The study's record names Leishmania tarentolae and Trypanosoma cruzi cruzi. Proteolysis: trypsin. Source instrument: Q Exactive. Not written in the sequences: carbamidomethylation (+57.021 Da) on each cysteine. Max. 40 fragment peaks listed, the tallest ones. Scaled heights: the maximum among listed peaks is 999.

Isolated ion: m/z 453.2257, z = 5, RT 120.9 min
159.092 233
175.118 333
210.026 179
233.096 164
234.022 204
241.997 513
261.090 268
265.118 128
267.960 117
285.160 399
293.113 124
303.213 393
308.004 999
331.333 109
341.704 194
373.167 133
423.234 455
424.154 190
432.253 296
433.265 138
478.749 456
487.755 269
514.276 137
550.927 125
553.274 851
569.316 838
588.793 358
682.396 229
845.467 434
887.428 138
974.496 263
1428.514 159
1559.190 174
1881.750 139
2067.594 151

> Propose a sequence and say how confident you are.
VGSEEKWAQAAMEYLHEKR (0.99)

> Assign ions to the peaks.
175.118 [y1], 303.213 [y2], 432.253 [y3], 569.316 [y4], 285.160 [y4^2], 682.396 [y5], 341.704 [y5^2], 845.467 [y6], 423.234 [y6^2], 974.496 [y7], 487.755 [y7^2], 553.274 [y8^2], 588.793 [y9^2], 373.167 [b4], 887.428 [b8], 478.749 [y7-18^2], 233.096 [internal ME-28], 261.090 [internal ME], 265.118 [internal EY-28], 293.113 [internal EY], 424.154 [internal MEY], 514.276 [internal KWAQ], 159.092 [imm. W]

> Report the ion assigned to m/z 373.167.
The peak at m/z 373.167 is assigned to b4, which represents the first 4 residues (VGSE), charge 1+.

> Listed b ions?
b4 and b8.